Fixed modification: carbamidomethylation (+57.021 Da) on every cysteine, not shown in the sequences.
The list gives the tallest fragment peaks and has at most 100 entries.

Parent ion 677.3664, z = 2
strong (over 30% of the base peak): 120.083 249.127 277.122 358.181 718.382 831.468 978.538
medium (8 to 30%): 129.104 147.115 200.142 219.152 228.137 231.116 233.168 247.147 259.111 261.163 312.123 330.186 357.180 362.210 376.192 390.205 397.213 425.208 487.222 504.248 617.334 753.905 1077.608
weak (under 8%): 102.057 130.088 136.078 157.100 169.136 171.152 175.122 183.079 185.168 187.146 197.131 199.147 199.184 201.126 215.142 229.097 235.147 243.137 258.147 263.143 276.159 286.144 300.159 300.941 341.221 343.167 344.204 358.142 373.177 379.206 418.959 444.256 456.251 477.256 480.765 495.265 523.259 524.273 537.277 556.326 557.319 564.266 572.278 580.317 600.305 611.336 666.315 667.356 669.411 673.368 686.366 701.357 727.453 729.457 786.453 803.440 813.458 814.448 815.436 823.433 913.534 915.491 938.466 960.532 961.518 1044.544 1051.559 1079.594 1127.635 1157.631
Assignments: y1+ +K 147.115 | y2+ +E 276.159 | y3+ +N 390.205 | y4+ +N 504.248 | y5+ +L 617.334 | y6+ +T 718.382 | y7+ +L 831.468 | y8+ +F 978.538 | y9+ +V 1077.608 | b2+ +EF 277.122 | b3+ +V 376.192 | b4+ +F 523.259 | y1-H2O+ 129.104 | y1-NH3+ 130.088 | y2-H2O+ 258.147 | y3-NH3+ 373.177 | y4-NH3+ 487.222 | y5-NH3+ 600.305 | y6-NH3+ 701.357 | y7-H2O+ 813.458 | y7-NH3+ 814.448 | y8-H2O+ 960.532 | y8-NH3+ 961.518 | y8-H2O++ 480.765 | b2-H2O+ 259.111 | b3-H2O+ 358.181 | a1+ 102.057 | a2+ 249.127 | a4+ 495.265 | internal-LT-CO 187.146 | internal-LT-H2O 197.131 | internal-LN-CO 200.142 | internal-LT 215.142 | internal-FV-CO 219.152 | internal-LN 228.137 | internal-NN 229.097 | internal-FL-CO 233.168 | internal-FV 247.147 | internal-FL 261.163 | internal-FLT-H2O 344.204 | internal-NNE 358.142 | internal-FLT 362.210 | immonium F 120.083
Ranking:
#1 EFVFLTLNNEK (0.99)
Calculated monoisotopic mass: 1352.6976 Da | Mass error: +15.2 ppm | Bonds covered: 9 of 10 | Species: Carnobacterium divergens

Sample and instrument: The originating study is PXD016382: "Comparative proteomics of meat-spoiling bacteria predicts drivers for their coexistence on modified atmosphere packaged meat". The sample: material: bacterial cells; medium: meat simulation medium; time: exponential growth phase. For digestion, trypsin was used. Spectra were recorded on Q Exactive HF-X using HCD fragmentation.